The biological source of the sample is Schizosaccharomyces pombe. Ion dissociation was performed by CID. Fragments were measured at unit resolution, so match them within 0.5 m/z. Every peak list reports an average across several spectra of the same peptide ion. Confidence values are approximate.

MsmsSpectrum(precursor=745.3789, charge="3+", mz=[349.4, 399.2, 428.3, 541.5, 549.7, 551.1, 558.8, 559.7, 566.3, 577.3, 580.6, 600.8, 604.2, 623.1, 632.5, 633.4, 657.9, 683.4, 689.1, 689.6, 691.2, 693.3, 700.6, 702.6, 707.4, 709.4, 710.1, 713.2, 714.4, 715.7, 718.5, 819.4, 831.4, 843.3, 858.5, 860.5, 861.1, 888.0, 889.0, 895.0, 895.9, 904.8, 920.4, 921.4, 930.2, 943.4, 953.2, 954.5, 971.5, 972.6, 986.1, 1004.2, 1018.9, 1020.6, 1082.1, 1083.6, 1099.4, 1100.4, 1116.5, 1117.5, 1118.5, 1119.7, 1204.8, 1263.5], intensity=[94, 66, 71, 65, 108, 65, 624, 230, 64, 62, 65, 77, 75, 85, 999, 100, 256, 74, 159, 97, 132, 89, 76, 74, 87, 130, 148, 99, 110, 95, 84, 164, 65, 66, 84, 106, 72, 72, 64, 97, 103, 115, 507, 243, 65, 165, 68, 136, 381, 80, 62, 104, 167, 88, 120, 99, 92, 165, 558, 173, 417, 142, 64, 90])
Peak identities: 577.3 -> y5, 691.2 -> y6 +N, 819.4 -> y7 +Q, 920.4 -> y8 +T, 1116.5 -> y10 +PV, 558.8 -> y10++, 1263.5 -> y11 +M[+15.9949], 632.5 -> y11++, 689.1 -> y12++ +I, 860.5 -> y15++ +TEL, 1004.2 -> y18++ +EAS, 428.3 -> b4, 858.5 -> b8, 971.5 -> b9 +I, 1118.5 -> b10 +M[+15.9949], 657.9 -> b12++ +PV, 943.4 -> b17++, 549.7 -> y10-H2O++, 895.0 -> y16-H2O++, 954.5 -> b9-NH3, 921.4 -> y8 iso1, 972.6 -> b9 iso1, 1117.5 -> y10 iso1, 1119.7 -> b10 iso1
First choice: LNEASTELIM[+15.9949]PVTQNEVTTK (very high)
PTMs: oxidation on M10 | Molecular formula: C94H160N24O36S | Share of listed intensity explained: 61% | Bonds covered: 11 of 19 | Species: Schizosaccharomyces pombe